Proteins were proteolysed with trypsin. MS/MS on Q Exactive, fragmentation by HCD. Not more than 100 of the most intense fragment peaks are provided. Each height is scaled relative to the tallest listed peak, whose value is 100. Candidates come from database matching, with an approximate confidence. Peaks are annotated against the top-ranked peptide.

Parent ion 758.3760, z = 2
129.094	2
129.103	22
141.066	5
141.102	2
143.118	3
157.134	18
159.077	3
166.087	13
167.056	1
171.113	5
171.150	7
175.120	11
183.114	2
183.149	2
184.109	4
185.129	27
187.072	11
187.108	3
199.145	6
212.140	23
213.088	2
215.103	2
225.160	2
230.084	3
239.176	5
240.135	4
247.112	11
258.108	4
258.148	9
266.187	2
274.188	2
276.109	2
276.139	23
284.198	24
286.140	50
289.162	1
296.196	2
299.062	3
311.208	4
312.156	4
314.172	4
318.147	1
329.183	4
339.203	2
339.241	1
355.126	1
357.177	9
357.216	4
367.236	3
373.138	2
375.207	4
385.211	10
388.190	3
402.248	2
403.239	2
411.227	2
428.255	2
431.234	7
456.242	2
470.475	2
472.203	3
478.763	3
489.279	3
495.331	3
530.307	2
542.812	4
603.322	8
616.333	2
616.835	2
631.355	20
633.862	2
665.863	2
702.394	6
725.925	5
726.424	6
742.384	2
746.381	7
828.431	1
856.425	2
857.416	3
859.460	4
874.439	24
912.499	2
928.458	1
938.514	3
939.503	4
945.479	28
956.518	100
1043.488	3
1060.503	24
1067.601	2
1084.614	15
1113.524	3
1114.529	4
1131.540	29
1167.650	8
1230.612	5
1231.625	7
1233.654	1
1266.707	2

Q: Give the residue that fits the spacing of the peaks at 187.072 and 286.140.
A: Measured gap 99.068 versus residue mass 99.068: a match to valine (V).

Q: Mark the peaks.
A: a(2) = 159.077; y(1) = 175.120; b(2) = 187.072; internal ADA = 258.108; a(3) = 258.148; y(2) = 274.188; b(3) = 286.140; internal DVV = 314.172; internal VADA = 357.177; a(4) = 357.216; internal ADAN(deam) = 373.138; b(4) = 385.211; b(5) = 456.242; y(4) = 489.279; y(5) = 603.322; y(6) = 702.394; y(7)-NH3 = 742.384; y(8)-H2O = 856.425; y(8)-NH3 = 857.416; y(8) = 874.439; y(9)-NH3 = 928.458; y(9) = 945.479; y(10) = 1060.503; y(11)-H2O = 1113.524; y(11)-H2O iso1 = 1114.529; y(11) = 1131.540; y(12) = 1230.612; y(12) iso1 = 1231.625

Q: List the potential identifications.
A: ADVVADAN(deam)GVNNTVR
Match confidence: good

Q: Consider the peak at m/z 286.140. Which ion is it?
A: The peak at m/z 286.140 belongs to b(3), i.e. the first 3 residues (ADV), charge 1+.